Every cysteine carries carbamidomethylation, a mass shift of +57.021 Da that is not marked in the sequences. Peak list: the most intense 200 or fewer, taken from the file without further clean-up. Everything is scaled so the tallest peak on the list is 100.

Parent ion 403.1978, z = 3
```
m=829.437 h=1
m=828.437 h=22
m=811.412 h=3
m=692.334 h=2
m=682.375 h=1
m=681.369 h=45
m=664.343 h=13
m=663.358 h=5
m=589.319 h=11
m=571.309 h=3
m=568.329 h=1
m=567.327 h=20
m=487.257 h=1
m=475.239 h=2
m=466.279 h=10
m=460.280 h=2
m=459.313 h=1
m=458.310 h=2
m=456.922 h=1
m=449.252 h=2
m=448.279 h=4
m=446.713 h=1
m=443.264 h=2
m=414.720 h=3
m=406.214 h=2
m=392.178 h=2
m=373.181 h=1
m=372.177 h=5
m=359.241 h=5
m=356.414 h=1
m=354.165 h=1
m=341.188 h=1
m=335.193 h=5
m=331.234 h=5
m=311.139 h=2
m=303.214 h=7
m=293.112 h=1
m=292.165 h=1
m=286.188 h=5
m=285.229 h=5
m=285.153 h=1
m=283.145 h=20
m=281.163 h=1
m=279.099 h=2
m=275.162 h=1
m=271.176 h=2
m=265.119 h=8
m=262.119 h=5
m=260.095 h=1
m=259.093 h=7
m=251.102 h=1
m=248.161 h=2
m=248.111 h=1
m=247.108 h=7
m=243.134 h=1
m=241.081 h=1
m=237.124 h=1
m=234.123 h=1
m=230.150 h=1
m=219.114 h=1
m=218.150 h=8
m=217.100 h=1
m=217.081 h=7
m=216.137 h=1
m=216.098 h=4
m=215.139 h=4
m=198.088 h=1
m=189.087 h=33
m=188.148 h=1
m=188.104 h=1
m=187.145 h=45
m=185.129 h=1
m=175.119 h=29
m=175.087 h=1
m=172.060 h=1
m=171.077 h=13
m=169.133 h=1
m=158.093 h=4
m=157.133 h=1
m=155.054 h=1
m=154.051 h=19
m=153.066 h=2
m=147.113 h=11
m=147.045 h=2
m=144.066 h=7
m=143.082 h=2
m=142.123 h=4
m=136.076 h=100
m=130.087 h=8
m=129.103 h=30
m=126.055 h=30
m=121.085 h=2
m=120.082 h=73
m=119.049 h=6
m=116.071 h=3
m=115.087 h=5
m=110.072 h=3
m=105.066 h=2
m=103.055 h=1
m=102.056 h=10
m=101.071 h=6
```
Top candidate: SEYFNTYKR
Confidence in the match: firm
Alternatives: -
Mods: none
Formula: C55H78N14O17
Calculated mass: 1206.5669 Da
Neutral mass: 1206.572 Da
Stretches of unproven order: S1-E2
Marked peaks:
mz,ion
102.056,E immonium
120.082,F immonium
121.085,F immonium 13C
136.076,Y immonium
158.093,y1-NH3
175.119,y1
188.104,internal NT-CO
189.087,a2
198.088,internal NT-H2O
216.098,internal NT
217.081,b2
217.100,internal NT 13C
234.123,internal FN-CO
237.124,internal TY-CO
247.108,internal TY-H2O
248.111,internal TY-H2O 13C
262.119,internal FN
265.119,internal TY
275.162,y4-H2O^2
283.145,internal YF-CO
286.188,y2-NH3
292.165,internal YK
293.112,internal EY
303.214,y2
311.139,internal YF
341.188,y5^2
406.214,y6-NH3^2
414.720,y6^2
449.252,y3-NH3
466.279,y3
567.327,y4
568.329,y4 13C
663.358,y5-H2O
664.343,y5-NH3
681.369,y5
682.375,y5 13C
811.412,y6-NH3
828.437,y6
829.437,y6 13C

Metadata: The proteins had been digested by trypsin. Instrument | Q Exactive.